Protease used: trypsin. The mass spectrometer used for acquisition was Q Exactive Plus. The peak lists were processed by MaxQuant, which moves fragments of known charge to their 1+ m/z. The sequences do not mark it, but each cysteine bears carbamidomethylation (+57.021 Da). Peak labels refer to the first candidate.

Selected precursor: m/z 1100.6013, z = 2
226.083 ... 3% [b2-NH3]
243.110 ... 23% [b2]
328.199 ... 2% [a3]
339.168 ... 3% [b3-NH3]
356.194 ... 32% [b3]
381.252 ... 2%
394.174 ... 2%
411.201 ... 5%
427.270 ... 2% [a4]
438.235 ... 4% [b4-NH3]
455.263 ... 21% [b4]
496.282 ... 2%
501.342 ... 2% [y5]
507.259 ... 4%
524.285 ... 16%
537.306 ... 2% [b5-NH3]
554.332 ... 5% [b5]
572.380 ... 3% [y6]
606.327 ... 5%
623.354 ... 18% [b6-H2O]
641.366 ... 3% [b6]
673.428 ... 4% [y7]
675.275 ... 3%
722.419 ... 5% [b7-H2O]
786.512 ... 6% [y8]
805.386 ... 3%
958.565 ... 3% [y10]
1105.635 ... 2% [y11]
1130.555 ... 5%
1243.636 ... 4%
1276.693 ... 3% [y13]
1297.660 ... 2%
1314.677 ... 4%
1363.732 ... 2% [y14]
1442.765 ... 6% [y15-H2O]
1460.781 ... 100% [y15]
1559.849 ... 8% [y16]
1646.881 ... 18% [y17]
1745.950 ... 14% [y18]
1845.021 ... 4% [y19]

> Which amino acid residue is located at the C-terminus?
K (lysine).

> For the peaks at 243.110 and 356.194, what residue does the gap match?
The gap equals 113.084 and corresponds to leucine or isoleucine (L/I), which has a residue mass of 113.084.

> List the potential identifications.
NQLVVSVPSGNFGDLTAGLLAK (prob. 0.99)

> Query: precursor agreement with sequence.
The calculated m/z comes out at 1100.6022, for an error of -0.9 ppm.